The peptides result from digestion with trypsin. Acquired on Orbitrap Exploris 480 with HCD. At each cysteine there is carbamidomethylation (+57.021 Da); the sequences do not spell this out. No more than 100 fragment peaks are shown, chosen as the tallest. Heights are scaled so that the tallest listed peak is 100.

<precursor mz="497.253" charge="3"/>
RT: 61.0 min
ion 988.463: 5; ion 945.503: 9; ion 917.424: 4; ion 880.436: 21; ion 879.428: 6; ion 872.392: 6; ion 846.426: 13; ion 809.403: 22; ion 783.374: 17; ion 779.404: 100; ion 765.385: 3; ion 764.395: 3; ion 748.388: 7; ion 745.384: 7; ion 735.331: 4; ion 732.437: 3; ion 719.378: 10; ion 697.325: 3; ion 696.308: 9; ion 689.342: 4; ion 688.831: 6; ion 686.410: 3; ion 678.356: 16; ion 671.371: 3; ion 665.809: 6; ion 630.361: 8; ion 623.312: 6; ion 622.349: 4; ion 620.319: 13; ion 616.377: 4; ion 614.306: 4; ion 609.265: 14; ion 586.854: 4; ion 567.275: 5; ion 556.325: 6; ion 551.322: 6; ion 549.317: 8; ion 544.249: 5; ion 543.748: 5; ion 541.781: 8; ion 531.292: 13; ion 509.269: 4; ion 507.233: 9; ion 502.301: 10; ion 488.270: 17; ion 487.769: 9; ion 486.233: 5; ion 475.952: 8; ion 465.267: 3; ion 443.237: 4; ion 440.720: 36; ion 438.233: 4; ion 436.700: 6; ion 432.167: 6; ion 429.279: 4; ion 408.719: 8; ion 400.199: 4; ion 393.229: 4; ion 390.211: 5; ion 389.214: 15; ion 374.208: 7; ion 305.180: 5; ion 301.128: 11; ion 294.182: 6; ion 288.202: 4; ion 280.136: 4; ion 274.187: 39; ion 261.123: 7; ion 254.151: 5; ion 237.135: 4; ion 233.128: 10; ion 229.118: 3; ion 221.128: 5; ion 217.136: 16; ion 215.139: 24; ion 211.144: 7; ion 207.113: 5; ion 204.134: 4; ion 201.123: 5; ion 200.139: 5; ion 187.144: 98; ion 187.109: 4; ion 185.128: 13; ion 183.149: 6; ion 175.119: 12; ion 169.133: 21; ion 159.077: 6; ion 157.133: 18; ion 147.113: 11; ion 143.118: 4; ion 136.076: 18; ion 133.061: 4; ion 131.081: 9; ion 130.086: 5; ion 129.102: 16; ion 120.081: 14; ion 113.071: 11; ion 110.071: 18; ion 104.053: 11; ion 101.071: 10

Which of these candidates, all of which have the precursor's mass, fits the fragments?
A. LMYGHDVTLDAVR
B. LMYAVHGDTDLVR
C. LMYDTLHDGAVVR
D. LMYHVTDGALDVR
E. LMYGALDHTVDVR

D, that is, LMYHVTDGALDVR. b and y ions that find a matching peak: 6 for A, 7 for B, 5 for C, 13 for D and 6 for E.

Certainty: 0.99
What each peak is: 104.053 = imm M, 110.071 = imm H, 136.076 = imm Y, 175.119 = y1, 217.136 = a2, 274.187 = y2, 389.214 = y3, 502.301 = y4, 541.781 = y10(2+), 614.306 = y11-18(2+), 623.312 = y11(2+), 630.361 = y6, 688.831 = y12(2+), 745.384 = b6, 846.426 = y8, 917.424 = b8, 945.503 = y9, 988.463 = b9